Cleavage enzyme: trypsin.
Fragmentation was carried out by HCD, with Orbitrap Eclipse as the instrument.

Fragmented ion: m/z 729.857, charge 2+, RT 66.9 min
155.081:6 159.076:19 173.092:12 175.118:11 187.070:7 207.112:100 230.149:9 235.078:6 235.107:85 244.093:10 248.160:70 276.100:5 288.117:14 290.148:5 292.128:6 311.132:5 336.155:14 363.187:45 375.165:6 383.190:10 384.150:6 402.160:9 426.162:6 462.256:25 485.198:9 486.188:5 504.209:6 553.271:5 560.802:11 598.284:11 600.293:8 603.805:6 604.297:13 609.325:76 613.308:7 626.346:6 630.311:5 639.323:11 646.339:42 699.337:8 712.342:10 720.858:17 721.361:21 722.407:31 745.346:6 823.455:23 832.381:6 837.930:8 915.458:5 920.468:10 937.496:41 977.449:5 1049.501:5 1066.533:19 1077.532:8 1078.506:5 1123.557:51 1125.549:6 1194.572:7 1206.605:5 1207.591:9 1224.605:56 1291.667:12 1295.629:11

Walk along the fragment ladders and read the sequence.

The precursor m/z of 729.857 at charge 2+ translates to a neutral mass of 1457.699 Da.

Here is the y series, read from the C-terminus and starting from water plus a proton (19.018):
y2 248.160: +229.142 = perhaps K + T (order unknown)
y3 363.187: +115.027 = D
y4 462.256: +99.069 = V
y5 609.325: +147.069 = F
y6 722.407: +113.082 = L/I
y7 823.455: +101.048 = T
y8 937.496: +114.041 = N
y9 1066.533: +129.037 = E
y10 1123.557: +57.024 = G
y11 1224.605: +101.048 = T
Delta (MH+ - last y): 234.10 = perhaps A + Y, or F + S, or H + P (order unknown)

b-ion series, N-terminus onward, starting at 1.007 (a proton):
b2 235.107: +234.100 = perhaps A + Y, or F + S, or H + P (order unknown)
b3 336.155: +101.048 = T

Reading, N- to C-terminus: [234.100 Da]TGENTLFVD[229.142 Da] (unresolved stretches are given as masses). Each L may be isoleucine.

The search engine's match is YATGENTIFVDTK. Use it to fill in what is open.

YA weighs 234.100, for the gap of 234.100.
TK weighs 229.143, for the gap of 229.142.
Total: 1457.704 Da calculated, 1457.699 Da from the precursor.

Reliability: near certain, 99%
Peak labels:
- 155.081: int. AT-H2O
- 159.076: int. TG
- 173.092: int. AT
- 187.070: int. GE
- 207.112: a2
- 230.149: y2-H2O
- 235.107: b2
- 244.093: int. EN
- 248.160: y2
- 288.117: int. TGE
- 336.155: b3
- 363.187: y3
- 375.165: b4-H2O
- 402.160: int. TGEN
- 462.256: y4
- 504.209: b5-H2O
- 603.805: y11-H2O++
- 604.297: y11-NH3++
- 609.325: y5
- 639.323: y12-H2O++
- 720.858: prec-H2O++
- 721.361: prec-H2O++ iso1
- 722.407: y6
- 823.455: y7
- 832.381: b8-H2O
- 920.468: y8-NH3
- 937.496: y8
- 1066.533: y9
- 1123.557: y10
- 1206.605: y11-H2O
- 1207.591: y11-NH3
- 1224.605: y11